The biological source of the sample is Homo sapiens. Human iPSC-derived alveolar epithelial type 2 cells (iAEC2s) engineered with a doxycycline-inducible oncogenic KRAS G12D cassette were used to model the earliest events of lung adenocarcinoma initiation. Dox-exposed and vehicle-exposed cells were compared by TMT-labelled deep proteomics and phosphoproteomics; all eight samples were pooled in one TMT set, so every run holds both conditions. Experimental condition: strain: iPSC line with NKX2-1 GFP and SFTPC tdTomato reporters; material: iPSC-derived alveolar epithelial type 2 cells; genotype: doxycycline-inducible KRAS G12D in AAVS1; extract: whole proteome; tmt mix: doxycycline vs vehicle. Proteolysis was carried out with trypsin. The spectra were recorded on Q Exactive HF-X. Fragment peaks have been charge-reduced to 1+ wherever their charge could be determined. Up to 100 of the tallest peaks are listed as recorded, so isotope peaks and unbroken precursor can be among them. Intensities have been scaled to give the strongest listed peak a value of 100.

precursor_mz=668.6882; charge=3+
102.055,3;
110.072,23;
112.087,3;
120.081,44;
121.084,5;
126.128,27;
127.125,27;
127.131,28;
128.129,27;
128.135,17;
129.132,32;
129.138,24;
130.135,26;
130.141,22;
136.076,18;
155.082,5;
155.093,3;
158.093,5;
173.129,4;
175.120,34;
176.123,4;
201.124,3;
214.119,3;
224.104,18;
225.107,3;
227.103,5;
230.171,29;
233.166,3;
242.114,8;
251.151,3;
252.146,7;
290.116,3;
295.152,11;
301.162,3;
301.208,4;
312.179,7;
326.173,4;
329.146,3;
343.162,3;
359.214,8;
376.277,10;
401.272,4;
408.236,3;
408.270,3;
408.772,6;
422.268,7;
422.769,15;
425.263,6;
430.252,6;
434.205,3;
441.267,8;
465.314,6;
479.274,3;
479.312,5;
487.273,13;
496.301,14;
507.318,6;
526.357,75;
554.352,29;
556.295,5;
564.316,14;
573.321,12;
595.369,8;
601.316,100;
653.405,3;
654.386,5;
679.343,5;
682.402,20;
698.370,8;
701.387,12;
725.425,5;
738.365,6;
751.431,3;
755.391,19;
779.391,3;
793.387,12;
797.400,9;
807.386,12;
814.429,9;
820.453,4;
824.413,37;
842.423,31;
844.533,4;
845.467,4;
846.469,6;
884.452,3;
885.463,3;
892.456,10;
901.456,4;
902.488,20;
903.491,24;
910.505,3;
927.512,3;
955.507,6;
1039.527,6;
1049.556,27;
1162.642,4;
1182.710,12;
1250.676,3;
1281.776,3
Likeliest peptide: [+229.1629]-EAGNPGSLFGYSVALHR, 99%
PTMs: a TMT 6/10/11-plex tag on the N-terminus
Calculated monoisotopic mass: 2003.0428 Da
Bond coverage: 16 of 16
From protein: Integrin alpha-3 (ITGA3, P26006)
Organism: Homo sapiens
Stretches of unproven order: none
What each peak is:
ion	m/z
imm E	102.055
imm H	110.072
imm R-NH3	112.087
imm F	120.081
imm F isotope	121.084
reporter	126.128
reporter	127.125
reporter	127.131
reporter	128.129
reporter	128.135
reporter	129.132
reporter	129.138
reporter	130.135
reporter	130.141
imm Y	136.076
internal PG	155.082
y1-NH3	158.093
internal SL-CO	173.129
y1	175.120
y1 isotope	176.123
internal SL	201.124
internal PGS-H2O	224.104
internal PGS-H2O isotope	225.107
cleaved tag	230.171
internal PGS	242.114
internal LH	251.151
y2-NH3	295.152
y2	312.179
b1	359.214
y3-NH3	408.236
y3	425.263
b2	430.252
y4-NH3	479.274
b3	487.273
y4	496.301
a4	573.321
y5	595.369
b4	601.316
y6	682.402
b5	698.370
b6-NH3	738.365
b6	755.391
y15-NH3 2+	779.391
y16-H2O 2+	814.429
b7-H2O	824.413
b7	842.423
y7	845.467
y8	902.488
a8	927.512
b8	955.507
y9	1049.556
y10	1162.642